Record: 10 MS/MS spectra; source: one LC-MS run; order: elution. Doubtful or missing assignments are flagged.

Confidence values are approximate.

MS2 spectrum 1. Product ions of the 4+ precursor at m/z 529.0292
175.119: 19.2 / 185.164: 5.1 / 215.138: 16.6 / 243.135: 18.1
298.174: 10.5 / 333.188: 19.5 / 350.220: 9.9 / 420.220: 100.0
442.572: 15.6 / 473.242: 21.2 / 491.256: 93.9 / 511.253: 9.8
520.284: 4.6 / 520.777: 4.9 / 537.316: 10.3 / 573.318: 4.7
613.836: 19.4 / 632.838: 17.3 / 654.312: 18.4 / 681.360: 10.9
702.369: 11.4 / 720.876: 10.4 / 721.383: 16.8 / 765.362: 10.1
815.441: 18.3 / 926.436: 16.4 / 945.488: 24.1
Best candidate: IVHC[Carbamidomethyl]LSTDIKPPPYASGTR with an M+1 precursor (99%)
Source protein: Chemotaxis protein (PP_0802, Q88PP6)
Organism: Pseudomonas putida
Order not shown by the fragments: I1-H3, C4-D8, I9-K10, G17-T18
Annotation:
175.119: 19.2 (y1+) / 185.164: 5.1 (a2+) / 215.138: 16.6 (?) / 243.135: 18.1 (?)
298.174: 10.5 (?) / 333.188: 19.5 (y3+) / 350.220: 9.9 (b3+) / 420.220: 100.0 (y4+)
442.572: 15.6 (?) / 473.242: 21.2 (y9++) / 491.256: 93.9 (y5+) / 511.253: 9.8 (b9-H2O++)
520.284: 4.6 (?) / 520.777: 4.9 (?) / 537.316: 10.3 (?) / 573.318: 4.7 (?)
613.836: 19.4 (?) / 632.838: 17.3 (b11++) / 654.312: 18.4 (y6+) / 681.360: 10.9 (b12++)
702.369: 11.4 (?) / 720.876: 10.4 (b13-H2O++) / 721.383: 16.8 (b13-NH3++) / 765.362: 10.1 (?)
815.441: 18.3 (?) / 926.436: 16.4 (b8+) / 945.488: 24.1 (y9+)

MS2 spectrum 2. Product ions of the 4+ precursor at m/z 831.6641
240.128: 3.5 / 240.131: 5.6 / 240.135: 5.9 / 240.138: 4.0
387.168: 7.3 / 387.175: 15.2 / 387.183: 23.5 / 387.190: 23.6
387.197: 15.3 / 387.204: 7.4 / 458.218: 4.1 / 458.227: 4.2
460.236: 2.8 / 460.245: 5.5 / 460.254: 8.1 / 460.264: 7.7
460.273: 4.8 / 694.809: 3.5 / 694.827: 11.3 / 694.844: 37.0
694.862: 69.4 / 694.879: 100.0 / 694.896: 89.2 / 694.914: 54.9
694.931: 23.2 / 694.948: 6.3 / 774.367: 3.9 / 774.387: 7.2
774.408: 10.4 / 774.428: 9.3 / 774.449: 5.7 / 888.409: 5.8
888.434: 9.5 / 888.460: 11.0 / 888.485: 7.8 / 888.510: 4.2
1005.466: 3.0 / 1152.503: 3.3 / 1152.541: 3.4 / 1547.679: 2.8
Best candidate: no peptide assigned

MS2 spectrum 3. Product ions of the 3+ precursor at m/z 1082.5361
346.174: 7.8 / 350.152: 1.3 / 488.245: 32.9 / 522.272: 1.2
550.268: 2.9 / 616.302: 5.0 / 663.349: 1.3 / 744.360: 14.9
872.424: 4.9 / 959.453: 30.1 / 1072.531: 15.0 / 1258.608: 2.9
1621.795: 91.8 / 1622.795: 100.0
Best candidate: TQSRAYTSFGVQQGGYSVTDLMTAYRINK with an M+3 precursor (60%); anything else (40%)
Annotation:
346.174: 7.8 (?) / 350.152: 1.3 (?) / 488.245: 32.9 (?) / 522.272: 1.2 (?)
550.268: 2.9 (b10++) / 616.302: 5.0 (?) / 663.349: 1.3 (y11++) / 744.360: 14.9 (?)
872.424: 4.9 (?) / 959.453: 30.1 (b18++) / 1072.531: 15.0 (y19++) / 1258.608: 2.9 (?)
1621.795: 91.8 (precursor++) / 1622.795: 100.0 (?)

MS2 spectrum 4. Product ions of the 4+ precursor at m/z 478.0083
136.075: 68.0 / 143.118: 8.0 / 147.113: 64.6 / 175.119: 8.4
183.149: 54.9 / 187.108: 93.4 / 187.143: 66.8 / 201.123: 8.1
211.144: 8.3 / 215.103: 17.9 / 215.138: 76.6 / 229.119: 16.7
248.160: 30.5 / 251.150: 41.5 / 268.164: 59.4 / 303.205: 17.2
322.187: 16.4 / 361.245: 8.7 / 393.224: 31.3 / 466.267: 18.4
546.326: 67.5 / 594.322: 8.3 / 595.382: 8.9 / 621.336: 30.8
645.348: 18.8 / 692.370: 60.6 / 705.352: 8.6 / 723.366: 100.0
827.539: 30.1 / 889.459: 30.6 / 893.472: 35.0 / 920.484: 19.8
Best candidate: IHAALDALDVDDINALTK with an M+1 precursor (99%)
Source protein: Phosphoenolpyruvate synthase (ppsA, Q88L53)
Organism: Pseudomonas putida
Order not shown by the fragments: I1-H2, L5-D6, L8-D9, D11-I13, N14-A15
Annotation:
136.075: 68.0 (?) / 143.118: 8.0 (?) / 147.113: 64.6 (y1+) / 175.119: 8.4 (?)
183.149: 54.9 (?) / 187.108: 93.4 (?) / 187.143: 66.8 (?) / 201.123: 8.1 (?)
211.144: 8.3 (?) / 215.103: 17.9 (?) / 215.138: 76.6 (?) / 229.119: 16.7 (?)
248.160: 30.5 (y2+) / 251.150: 41.5 (b2+) / 268.164: 59.4 (?) / 303.205: 17.2 (?)
322.187: 16.4 (b3+) / 361.245: 8.7 (y3+) / 393.224: 31.3 (b4+) / 466.267: 18.4 (?)
546.326: 67.5 (y5+) / 594.322: 8.3 (?) / 595.382: 8.9 (?) / 621.336: 30.8 (b6+)
645.348: 18.8 (?) / 692.370: 60.6 (b7+) / 705.352: 8.6 (?) / 723.366: 100.0 (?)
827.539: 30.1 (?) / 889.459: 30.6 (y8+) / 893.472: 35.0 (?) / 920.484: 19.8 (b9+)

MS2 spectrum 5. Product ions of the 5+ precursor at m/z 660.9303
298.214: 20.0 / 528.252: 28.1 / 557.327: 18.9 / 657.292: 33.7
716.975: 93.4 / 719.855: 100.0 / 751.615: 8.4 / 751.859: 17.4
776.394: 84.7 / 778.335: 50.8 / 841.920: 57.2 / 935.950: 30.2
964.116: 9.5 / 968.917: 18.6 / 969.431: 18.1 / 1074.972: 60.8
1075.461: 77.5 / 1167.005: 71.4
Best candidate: ALLLDTLKVPSPDC[Carbamidomethyl]YLRPEGMSWEEHSR with an M+1 precursor (30%); ALLLDTIKVPSPDC[Carbamidomethyl]YLRPEGMSWEEHSR with an M+1 precursor (30%); anything else (40%)
Annotation for the first candidate:
298.214: 20.0 (b3+) / 528.252: 28.1 (y4+) / 557.327: 18.9 (?) / 657.292: 33.7 (y5+)
716.975: 93.4 (y17+++) / 719.855: 100.0 (?) / 751.615: 8.4 (?) / 751.859: 17.4 (?)
776.394: 84.7 (?) / 778.335: 50.8 (y19+++) / 841.920: 57.2 (?) / 935.950: 30.2 (?)
964.116: 9.5 (?) / 968.917: 18.6 (y15++) / 969.431: 18.1 (?) / 1074.972: 60.8 (y17++)
1075.461: 77.5 (?) / 1167.005: 71.4 (y19++)

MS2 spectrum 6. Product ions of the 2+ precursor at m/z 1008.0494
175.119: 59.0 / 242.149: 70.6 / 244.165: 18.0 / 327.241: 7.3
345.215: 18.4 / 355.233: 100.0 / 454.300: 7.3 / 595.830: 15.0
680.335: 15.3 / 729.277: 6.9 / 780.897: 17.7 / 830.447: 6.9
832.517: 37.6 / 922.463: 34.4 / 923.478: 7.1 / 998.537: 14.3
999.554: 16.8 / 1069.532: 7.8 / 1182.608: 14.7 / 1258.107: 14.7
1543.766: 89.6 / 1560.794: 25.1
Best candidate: AVALVPSGEWGDRVLAAFR with an M+1 precursor (90%)
Source protein: Lipoprotein (PP_1325, Q88N87)
Organism: Pseudomonas putida
Order not shown by the fragments: A1-A3, P6-E9, W10-D12, R13-F18
Annotation:
175.119: 59.0 (y1+) / 242.149: 70.6 (b3+) / 244.165: 18.0 (?) / 327.241: 7.3 (a4+)
345.215: 18.4 (?) / 355.233: 100.0 (b4+) / 454.300: 7.3 (b5+) / 595.830: 15.0 (y10++)
680.335: 15.3 (y12-NH3++) / 729.277: 6.9 (?) / 780.897: 17.7 (y14++) / 830.447: 6.9 (y15++)
832.517: 37.6 (y7+) / 922.463: 34.4 (?) / 923.478: 7.1 (?) / 998.537: 14.3 (precursor-H2O++)
999.554: 16.8 (?) / 1069.532: 7.8 (?) / 1182.608: 14.7 (?) / 1258.107: 14.7 (?)
1543.766: 89.6 (y14-NH3+) / 1560.794: 25.1 (y14+)

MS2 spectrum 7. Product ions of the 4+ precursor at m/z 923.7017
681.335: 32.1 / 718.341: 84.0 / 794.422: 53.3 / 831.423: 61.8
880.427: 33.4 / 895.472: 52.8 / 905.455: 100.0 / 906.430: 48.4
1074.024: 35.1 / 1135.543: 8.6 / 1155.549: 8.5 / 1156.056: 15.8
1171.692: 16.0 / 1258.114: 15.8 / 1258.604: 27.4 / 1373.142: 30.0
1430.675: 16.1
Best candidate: AQFYRDVPTGPFYGYNRPGVDASEGIIGNWWR with an M+3 precursor (60%); anything else (40%)
Annotation:
681.335: 32.1 (b12-H2O++) / 718.341: 84.0 (y5+) / 794.422: 53.3 (?) / 831.423: 61.8 (y6+)
880.427: 33.4 (b7+) / 895.472: 52.8 (?) / 905.455: 100.0 (?) / 906.430: 48.4 (?)
1074.024: 35.1 (y19++) / 1135.543: 8.6 (b10+) / 1155.549: 8.5 (y20++) / 1156.056: 15.8 (y20++ 13C)
1171.692: 16.0 (?) / 1258.114: 15.8 (?) / 1258.604: 27.4 (?) / 1373.142: 30.0 (b25++)
1430.675: 16.1 (?)

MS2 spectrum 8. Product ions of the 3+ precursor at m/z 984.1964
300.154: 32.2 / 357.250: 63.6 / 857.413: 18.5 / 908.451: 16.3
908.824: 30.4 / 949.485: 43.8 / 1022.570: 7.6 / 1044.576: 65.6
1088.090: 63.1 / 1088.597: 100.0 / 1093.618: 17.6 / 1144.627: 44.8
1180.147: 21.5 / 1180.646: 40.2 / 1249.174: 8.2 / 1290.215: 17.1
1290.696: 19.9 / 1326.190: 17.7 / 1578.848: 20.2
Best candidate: EAVAGYALSPAIEVSWLVAGDHDLKPLK with an M+1 precursor (90%)
Source protein: KANL3/Tex30 alpha/beta hydrolase-like domain-containing protein (PP_4249, Q88F50)
Organism: Pseudomonas putida
Order not shown by the fragments: E1-V3, G5-Y6, P10-V14, S15-V18, G20-K25, P26-K28
Annotation:
300.154: 32.2 (b3+) / 357.250: 63.6 (y3+) / 857.413: 18.5 (?) / 908.451: 16.3 (?)
908.824: 30.4 (?) / 949.485: 43.8 (?) / 1022.570: 7.6 (y9+) / 1044.576: 65.6 (y19++)
1088.090: 63.1 (y20++) / 1088.597: 100.0 (y20++ 13C) / 1093.618: 17.6 (y10+) / 1144.627: 44.8 (y21++)
1180.147: 21.5 (y22++) / 1180.646: 40.2 (y22++ 13C) / 1249.174: 8.2 (?) / 1290.215: 17.1 (y24++)
1290.696: 19.9 (?) / 1326.190: 17.7 (?) / 1578.848: 20.2 (y14+)

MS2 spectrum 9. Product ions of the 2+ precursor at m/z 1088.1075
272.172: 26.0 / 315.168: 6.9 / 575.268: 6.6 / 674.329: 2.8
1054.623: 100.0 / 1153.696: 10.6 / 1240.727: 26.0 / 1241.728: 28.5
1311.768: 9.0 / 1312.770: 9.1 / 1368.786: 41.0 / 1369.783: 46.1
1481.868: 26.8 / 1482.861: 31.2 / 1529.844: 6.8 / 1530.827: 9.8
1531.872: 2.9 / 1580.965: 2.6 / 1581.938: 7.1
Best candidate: TVNMFVLGASVPAPLSITISR with an M+2 precursor (90%)
Source protein: DUF1795 domain-containing protein (PP_3107, Q88I92)
Organism: Pseudomonas putida
Order not shown by the fragments: T1-N3, M4-V6, P12-R21
Annotation:
272.172: 26.0 (?) / 315.168: 6.9 (b3+) / 575.268: 6.6 (b5-H2O+) / 674.329: 2.8 (b6-H2O+)
1054.623: 100.0 (y10+) / 1153.696: 10.6 (y11+) / 1240.727: 26.0 (y12+) / 1241.728: 28.5 (y12+ 13C)
1311.768: 9.0 (y13+) / 1312.770: 9.1 (y13+ 13C) / 1368.786: 41.0 (y14+) / 1369.783: 46.1 (y14+ 13C)
1481.868: 26.8 (y15+) / 1482.861: 31.2 (y15+ 13C) / 1529.844: 6.8 (?) / 1530.827: 9.8 (?)
1531.872: 2.9 (?) / 1580.965: 2.6 (?) / 1581.938: 7.1 (?)

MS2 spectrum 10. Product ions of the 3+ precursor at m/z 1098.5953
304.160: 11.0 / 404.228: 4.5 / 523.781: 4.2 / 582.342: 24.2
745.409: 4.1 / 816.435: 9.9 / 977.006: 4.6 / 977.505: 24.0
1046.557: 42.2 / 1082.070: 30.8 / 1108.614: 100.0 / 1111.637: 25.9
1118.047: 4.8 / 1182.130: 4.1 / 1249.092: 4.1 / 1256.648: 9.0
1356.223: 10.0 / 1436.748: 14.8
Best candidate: LFLHAYALTVPLPDGGELKLEAPVDEVWAK with an M+2 precursor (90%)
Source protein: Pseudouridine synthase (rluC, A0A140FW35)
Organism: Pseudomonas putida
Order not shown by the fragments: L1-A5, T9-V10, P11-L12, P13-K19, L20-V27, W28-K30
Annotation:
304.160: 11.0 (?) / 404.228: 4.5 (y3+) / 523.781: 4.2 (?) / 582.342: 24.2 (b5+)
745.409: 4.1 (b6+) / 816.435: 9.9 (b7+) / 977.006: 4.6 (y18++) / 977.505: 24.0 (y18++ 13C)
1046.557: 42.2 (?) / 1082.070: 30.8 (y20++) / 1108.614: 100.0 (?) / 1111.637: 25.9 (b10-H2O+)
1118.047: 4.8 (?) / 1182.130: 4.1 (y22++) / 1249.092: 4.1 (?) / 1256.648: 9.0 (y11+)
1356.223: 10.0 (?) / 1436.748: 14.8 (?)

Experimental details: Species of origin: Pseudomonas putida KT2440. Experimental condition: strain: PaW85 (KT2440 isogenic); material: whole cells; genotype: wild type; medium: M9 glucose + casamino acids; time: mid-log phase. The proteins had been digested by trypsin. The instrument used was LTQ Orbitrap XL.